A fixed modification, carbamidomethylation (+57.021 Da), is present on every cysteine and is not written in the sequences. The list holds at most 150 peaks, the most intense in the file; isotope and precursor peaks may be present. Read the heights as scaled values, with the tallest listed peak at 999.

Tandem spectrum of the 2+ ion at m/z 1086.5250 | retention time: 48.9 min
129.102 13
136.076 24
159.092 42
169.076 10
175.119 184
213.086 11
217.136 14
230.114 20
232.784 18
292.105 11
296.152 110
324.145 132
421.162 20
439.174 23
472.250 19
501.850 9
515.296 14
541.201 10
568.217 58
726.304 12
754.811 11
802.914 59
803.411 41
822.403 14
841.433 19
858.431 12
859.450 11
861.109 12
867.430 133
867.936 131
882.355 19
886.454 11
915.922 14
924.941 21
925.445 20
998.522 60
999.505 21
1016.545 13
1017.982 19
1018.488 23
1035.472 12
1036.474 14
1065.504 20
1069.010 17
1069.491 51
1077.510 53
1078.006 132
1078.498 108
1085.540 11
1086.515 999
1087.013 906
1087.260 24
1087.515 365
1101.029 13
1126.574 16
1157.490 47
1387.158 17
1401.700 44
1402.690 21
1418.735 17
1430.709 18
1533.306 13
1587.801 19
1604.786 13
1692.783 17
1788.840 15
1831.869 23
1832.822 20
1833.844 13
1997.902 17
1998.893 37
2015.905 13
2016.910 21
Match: HWN[+0.9840]EWGAFQPQMQSLRR (confidence 0.99)
PTMs: deamidation on N3; Formula: C97H138N30O26S; Theoretical neutral mass: 2171.0119 Da; Error: +10.8 ppm; Intensity explained: 84%; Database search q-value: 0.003; Source protein: Beta-crystallin B1 (CRYBB1, P53674); Neutral mass: 2171.035 Da; Residues whose order the peaks leave open: G6-A7, F8-Q9, P10-R16
Explained peaks:
159.092 imm(W)
175.119 y1
296.152 a2
324.145 b2
421.162 b3-H2O
439.174 b3
568.217 b4
802.914 y13²⁺
803.411 y13²⁺ 13C
858.431 y14-H2O²⁺
867.430 y14²⁺
867.936 y14²⁺ 13C
882.355 b7
924.941 y15²⁺
925.445 y15²⁺ 13C
998.522 y8-NH3
1017.982 y16²⁺
1018.488 y16²⁺ 13C
1077.510 precursor-H2O²⁺
1078.006 precursor-NH3²⁺
1086.515 precursor²⁺
1087.013 precursor²⁺ 13C
1087.515 precursor²⁺ 13C2
1126.574 y9-NH3
1157.490 b9
1401.700 y12-NH3
1418.735 y12
1587.801 y13-NH3
1604.786 y13
1831.869 y15-NH3
1997.902 b16
1998.893 b16 13C

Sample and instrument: The sample analysed here came from Homo sapiens. Sample conditions: material: lens fiber cells; extract: urea-soluble fraction; lens region: inner nucleus. For digestion, trypsin was used. Fragmentation was carried out by HCD, with Q Exactive as the instrument.